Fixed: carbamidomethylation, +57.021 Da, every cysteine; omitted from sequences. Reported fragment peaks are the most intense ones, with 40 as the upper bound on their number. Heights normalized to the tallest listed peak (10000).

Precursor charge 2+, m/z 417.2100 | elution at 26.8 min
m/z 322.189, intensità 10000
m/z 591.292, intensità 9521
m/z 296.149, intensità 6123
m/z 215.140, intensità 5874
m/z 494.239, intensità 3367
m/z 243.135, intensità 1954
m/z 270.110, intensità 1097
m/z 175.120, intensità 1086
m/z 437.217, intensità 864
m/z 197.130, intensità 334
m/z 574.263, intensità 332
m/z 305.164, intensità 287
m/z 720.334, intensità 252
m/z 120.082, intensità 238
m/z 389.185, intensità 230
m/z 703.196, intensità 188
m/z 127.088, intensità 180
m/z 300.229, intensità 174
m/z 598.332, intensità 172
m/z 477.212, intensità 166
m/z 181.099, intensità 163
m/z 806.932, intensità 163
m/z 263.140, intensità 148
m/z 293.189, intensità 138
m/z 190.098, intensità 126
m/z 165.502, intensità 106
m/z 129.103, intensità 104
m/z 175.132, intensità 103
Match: LEPGDFR (0.90)
Chemical formula: C37H56N10O12; Theoretical neutral mass: 832.4079 Da; Mass error: -3.0 ppm; Bond coverage: 6 of 6; Taxon: Homo sapiens
Ion assignments: 175.120 = y_1, 322.189 = y_2, 437.217 = y_3, 494.239 = y_4, 591.292 = y_5, 296.149 = y_5^2, 720.334 = y_6, 243.135 = b_2, 305.164 = y_2-NH3, 477.212 = y_4-NH3, 574.263 = y_5-NH3, 215.140 = a_2, 270.110 = PGD internal, 120.082 = imm(F)

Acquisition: The sample was prepared from Homo sapiens. Fragment ions were generated by HCD.